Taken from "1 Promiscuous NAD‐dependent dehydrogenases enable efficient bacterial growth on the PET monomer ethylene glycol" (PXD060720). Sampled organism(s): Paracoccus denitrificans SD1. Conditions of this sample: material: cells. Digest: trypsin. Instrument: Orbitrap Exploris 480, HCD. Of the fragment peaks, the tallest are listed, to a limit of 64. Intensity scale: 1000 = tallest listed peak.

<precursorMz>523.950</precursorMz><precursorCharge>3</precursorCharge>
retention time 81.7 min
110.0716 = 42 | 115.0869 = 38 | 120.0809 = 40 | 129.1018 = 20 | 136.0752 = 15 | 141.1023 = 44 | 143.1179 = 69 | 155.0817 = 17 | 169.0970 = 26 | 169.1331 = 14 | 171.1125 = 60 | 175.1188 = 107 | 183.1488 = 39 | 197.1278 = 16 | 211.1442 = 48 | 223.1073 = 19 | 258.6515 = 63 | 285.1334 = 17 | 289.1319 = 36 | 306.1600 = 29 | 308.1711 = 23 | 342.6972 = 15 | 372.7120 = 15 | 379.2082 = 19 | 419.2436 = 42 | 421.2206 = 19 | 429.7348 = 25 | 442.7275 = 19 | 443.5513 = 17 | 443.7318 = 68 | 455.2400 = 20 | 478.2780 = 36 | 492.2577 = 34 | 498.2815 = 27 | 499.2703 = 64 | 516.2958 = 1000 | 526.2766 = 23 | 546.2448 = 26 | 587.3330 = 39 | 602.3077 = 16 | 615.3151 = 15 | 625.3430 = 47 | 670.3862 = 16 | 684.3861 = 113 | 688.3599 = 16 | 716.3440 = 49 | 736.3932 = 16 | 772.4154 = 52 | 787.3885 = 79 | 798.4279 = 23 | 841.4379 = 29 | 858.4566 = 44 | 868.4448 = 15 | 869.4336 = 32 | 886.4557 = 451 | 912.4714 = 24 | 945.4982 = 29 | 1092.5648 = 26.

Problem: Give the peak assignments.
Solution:
mz,ion
175.1188,y(1) +R
306.1600,y(2) +M
419.2436,y(3) +L
516.2958,y(4) +P
258.6515,y(4)(2+)
587.3330,y(5) +A
684.3861,y(6) +P
342.6972,y(6)(2+)
798.4279,y(7) +N
945.4982,y(8) +F
1092.5648,y(9) +F
615.3151,y(10)(2+) +H
171.1125,b(2) +VA
478.2780,b(5) +GLH
625.3430,b(6) +F
772.4154,b(7) +F
886.4557,b(8) +N
443.7318,b(8)(2+)
492.2577,b(9)(2+) +P
289.1319,y(2)-17
498.2815,y(4)-18
499.2703,y(4)-17
868.4448,b(8)-18
869.4336,b(8)-17
143.1179,a(2)
858.4566,a(8)
141.1023,PA-28 internal
169.0970,PA internal
183.1488,PL-28 internal
211.1442,PL internal
285.1334,HF internal
308.1711,GLH internal
379.2082,AGLH internal
455.2400,GLHF internal
546.2448,HFFN internal
110.0716,immonium H
120.0809,immonium F

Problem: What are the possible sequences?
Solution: VAGLHFFNPAPLMR
Posterior probability: 99%

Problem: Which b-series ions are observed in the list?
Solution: b2, b5, b6, b7, b8 and b9.

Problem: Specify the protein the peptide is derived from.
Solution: 3-hydroxyacyl-CoA dehydrogenase (Pden_0197, A1AYG9), residues 140 to 153.